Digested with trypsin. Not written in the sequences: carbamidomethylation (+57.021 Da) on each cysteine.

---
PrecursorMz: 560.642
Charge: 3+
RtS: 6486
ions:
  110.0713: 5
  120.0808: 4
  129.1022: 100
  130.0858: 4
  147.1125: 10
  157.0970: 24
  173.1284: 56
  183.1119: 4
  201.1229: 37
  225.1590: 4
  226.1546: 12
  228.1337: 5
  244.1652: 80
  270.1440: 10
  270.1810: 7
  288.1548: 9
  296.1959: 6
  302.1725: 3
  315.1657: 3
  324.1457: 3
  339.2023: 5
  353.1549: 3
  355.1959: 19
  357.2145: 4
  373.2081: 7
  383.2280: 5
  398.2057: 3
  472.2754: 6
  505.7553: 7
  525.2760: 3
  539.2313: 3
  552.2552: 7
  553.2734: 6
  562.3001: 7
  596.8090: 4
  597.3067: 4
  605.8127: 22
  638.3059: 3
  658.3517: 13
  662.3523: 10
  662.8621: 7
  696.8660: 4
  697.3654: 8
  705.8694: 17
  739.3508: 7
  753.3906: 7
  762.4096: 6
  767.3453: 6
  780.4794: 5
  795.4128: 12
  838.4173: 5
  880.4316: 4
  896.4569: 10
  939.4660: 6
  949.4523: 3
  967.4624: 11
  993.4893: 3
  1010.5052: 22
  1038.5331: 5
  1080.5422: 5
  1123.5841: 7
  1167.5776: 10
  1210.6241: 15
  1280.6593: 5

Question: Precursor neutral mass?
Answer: A neutral mass of 1678.904 Da follows from (m/z − 1.00728) × 3.

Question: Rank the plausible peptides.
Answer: {"GVISLSLNTHWVEPK": 0.99}

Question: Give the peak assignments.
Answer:
mz,ion
110.0713,H immonium
129.1022,a2
130.0858,y1-NH3
147.1125,y1
157.0970,b2
173.1284,internal-IS-CO
183.1119,internal-IS-H2O
201.1229,internal-IS
226.1546,y2-H2O
228.1337,internal-LN
244.1652,y2
270.1440,internal-SLS-H2O
270.1810,b3
288.1548,internal-SLS
315.1657,internal-SLN
324.1457,internal-HW
339.2023,b4-H2O
353.1549,internal-NTH
355.1959,y3-H2O
357.2145,b4
373.2081,y3
398.2057,y6++
472.2754,y4
505.7553,y8++
539.2313,internal-NTHW
552.2552,internal-HWVE
562.3001,y9++
596.8090,y10-H2O++
597.3067,y10-NH3++
605.8127,y10++
658.3517,y5
662.3523,y11++
696.8660,y12-H2O++
697.3654,y12-NH3++
705.8694,y12++
762.4096,y13++
795.4128,y6
896.4569,y7
993.4893,y8-NH3
1010.5052,y8
1123.5841,y9
1210.6241,y10